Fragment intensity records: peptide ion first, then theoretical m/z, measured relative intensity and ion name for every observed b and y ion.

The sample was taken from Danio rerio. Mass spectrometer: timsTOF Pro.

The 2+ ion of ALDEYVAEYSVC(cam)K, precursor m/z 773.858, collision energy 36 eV
300.155 (32.20) b3
307.143 (100.00) y2
406.212 (64.40) y3
429.198 (38.99) b4
493.244 (50.83) y4
592.261 (38.13) b5
656.307 (25.42) y5
691.330 (36.45) b6
762.367 (18.64) b7
785.350 (66.11) y6
856.387 (75.44) y7
891.409 (8.47) b8
955.455 (33.89) y8
1118.519 (50.00) y9
1141.505 (8.47) b10
1247.561 (27.12) y10
1362.588 (16.94) y11

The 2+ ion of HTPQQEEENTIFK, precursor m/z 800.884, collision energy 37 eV
239.114 (55.86) b2
294.181 (100.00) y2
407.265 (44.12) y3
464.225 (30.40) b4
508.313 (23.54) y4
592.284 (31.37) b5
622.356 (32.35) y5
721.326 (48.05) b6
751.398 (32.35) y6
850.369 (49.02) b7
880.441 (46.07) y7
979.412 (21.57) b8
1009.484 (12.74) y8
1093.454 (14.71) b9
1137.542 (31.37) y9
1194.502 (8.83) b10
1307.586 (8.83) b11
1362.654 (22.55) y11
1454.655 (8.83) b12

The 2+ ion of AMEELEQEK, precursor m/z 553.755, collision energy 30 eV
276.155 (100.00) y2
332.127 (55.27) b3
404.214 (56.59) y3
461.170 (44.73) b4
533.257 (73.68) y4
574.254 (71.04) b5
646.341 (55.27) y5
775.383 (60.55) y6
904.426 (71.04) y7
960.398 (48.68) b8
1035.466 (13.16) y8

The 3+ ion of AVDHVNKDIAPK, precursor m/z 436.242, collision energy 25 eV
244.166 (100.00) y2
286.140 (27.73) b3
315.203 (42.58) y3
423.199 (41.58) b4
428.287 (38.62) y4
440.220 (56.45) b8^2
496.762 (95.07) b9^2
522.267 (70.31) b5
543.314 (25.73) y5
568.807 (52.49) y10^2
618.341 (49.51) y11^2
636.310 (17.82) b6
671.409 (8.91) y6
785.452 (12.87) y7
879.432 (48.51) b8
884.520 (42.58) y8

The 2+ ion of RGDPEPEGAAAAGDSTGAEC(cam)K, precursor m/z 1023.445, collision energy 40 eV
307.143 (60.99) y2
329.157 (100.00) b3
436.186 (21.95) y3
564.245 (26.83) y5
752.324 (24.39) y7
980.443 (24.39) b10
1122.517 (68.31) b12

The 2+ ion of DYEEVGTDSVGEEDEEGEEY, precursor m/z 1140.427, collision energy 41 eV
279.098 (37.57) b2
311.124 (24.85) y2
408.140 (30.05) b3
440.166 (10.98) y3
497.188 (39.89) y4
537.183 (100.00) b4
626.230 (39.31) y5
636.251 (28.91) b5
693.273 (52.00) b6
755.273 (20.23) y6
794.320 (15.61) b7
870.300 (23.12) y7
909.347 (12.14) b8
996.379 (14.45) b9
999.343 (16.19) y8
1095.448 (28.32) b10
1185.407 (5.78) y10
1281.512 (6.93) b12
1644.603 (28.91) y15

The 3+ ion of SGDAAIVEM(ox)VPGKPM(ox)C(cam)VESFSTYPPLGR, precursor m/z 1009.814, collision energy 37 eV
232.140 (25.22) y2
260.088 (46.85) b3
331.125 (58.54) b4
402.162 (57.67) b5
442.277 (70.26) y4
515.246 (100.00) b6
539.330 (54.05) y5
614.314 (32.42) b7
627.312 (36.04) y11^2
702.393 (38.75) y6
743.357 (19.82) b8
756.861 (19.82) y13^2
758.363 (49.56) b15^2
803.441 (24.33) y7
830.379 (23.43) y14^2
838.378 (52.25) b16^2
878.905 (50.44) y15^2
887.912 (8.11) b17^2
890.392 (49.56) b9
890.473 (21.62) y8
942.953 (28.83) y16^2
952.434 (9.91) b18^2
971.464 (44.14) y17^2
989.461 (18.92) b10
995.950 (41.43) b19^2
1019.990 (44.14) y18^2
1069.484 (49.56) b20^2
1069.524 (19.82) y19^2
1113.000 (36.94) b21^2
1124.573 (8.11) y10
1143.042 (26.12) y20^2
1143.535 (33.33) b12
1163.524 (38.75) b22^2
1207.563 (36.94) y21^2
1245.055 (31.54) b23^2
1253.616 (19.82) y11
1257.097 (54.05) y22^2
1271.630 (19.82) b13
1313.639 (20.72) y23^2

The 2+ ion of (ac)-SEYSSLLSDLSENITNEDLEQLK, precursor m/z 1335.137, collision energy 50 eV
259.092 (29.17) b2
260.197 (78.12) y2
388.255 (70.85) y3
422.156 (100.00) b3
509.188 (31.25) b4
517.298 (43.75) y4
596.220 (50.00) b5
630.382 (21.88) y5
709.304 (36.45) b6
745.409 (62.50) y6
822.388 (58.35) b7
874.452 (11.46) y7
909.420 (38.55) b8
988.495 (39.58) y8
1024.447 (45.83) b9
1089.542 (70.85) y9
1137.531 (36.45) b10
1224.563 (46.88) b11
1316.669 (33.33) y11
1580.733 (40.62) b14
1645.828 (9.38) y14